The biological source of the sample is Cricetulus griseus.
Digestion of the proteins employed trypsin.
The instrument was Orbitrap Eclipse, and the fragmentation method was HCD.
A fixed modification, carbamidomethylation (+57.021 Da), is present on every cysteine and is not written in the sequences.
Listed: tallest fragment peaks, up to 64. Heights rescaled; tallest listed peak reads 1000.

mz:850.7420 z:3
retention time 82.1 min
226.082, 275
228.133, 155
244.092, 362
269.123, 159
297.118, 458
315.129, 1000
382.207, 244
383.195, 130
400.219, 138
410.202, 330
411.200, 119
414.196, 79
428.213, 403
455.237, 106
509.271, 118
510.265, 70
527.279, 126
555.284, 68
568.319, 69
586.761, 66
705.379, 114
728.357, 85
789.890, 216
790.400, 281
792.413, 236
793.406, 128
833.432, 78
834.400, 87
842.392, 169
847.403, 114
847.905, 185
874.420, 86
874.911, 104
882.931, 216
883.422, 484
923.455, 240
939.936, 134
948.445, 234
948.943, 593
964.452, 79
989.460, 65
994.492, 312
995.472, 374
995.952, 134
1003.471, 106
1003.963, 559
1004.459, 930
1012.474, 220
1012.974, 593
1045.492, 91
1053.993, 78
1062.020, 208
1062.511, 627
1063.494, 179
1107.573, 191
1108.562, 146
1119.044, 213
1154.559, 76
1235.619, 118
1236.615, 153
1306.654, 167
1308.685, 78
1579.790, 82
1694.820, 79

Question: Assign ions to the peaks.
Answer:
- y4, 455.237
- y5 +L, 568.319
- y6 +H, 705.379
- y7 +S, 792.413
- y8 +M, 923.455
- y9 +A, 994.492
- y10 +L, 1107.573
- y11 +Q, 1235.619
- y12 +A, 1306.654
- y15 2+ +GSQ, 789.890
- y16 2+ +D, 847.403
- y17 2+ +A, 882.931
- y18 2+ +M, 948.445
- y19 2+ +Q, 1012.474
- y20 2+ +V, 1062.020
- b2 +EN, 244.092
- b3 +A, 315.129
- b4 +L, 428.213
- b5 +V, 527.279
- y17-NH3 2+, 874.420
- y18-NH3 2+, 939.936
- y19-H2O 2+, 1003.471
- y19-NH3 2+, 1003.963
- b2-H2O, 226.082
- b3-H2O, 297.118
- b4-H2O, 410.202
- b5-H2O, 509.271
- b5-NH3, 510.265
- a4, 400.219
- VQ internal, 228.133
- y16 2+ isotope, 847.905
- y19-NH3 2+ isotope, 1004.459
- y11 isotope, 1236.615

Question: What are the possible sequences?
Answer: ENALVQMADGSQAQLAMSHLNGHK (confidence 0.99)

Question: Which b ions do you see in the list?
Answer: b2, b3, b4 and b5.

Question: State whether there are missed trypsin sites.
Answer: None were missed.

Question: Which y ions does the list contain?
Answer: y4, y5, y6, y7, y8, y9, y10, y11, y12, y15, y16, y17, y18, y19 and y20.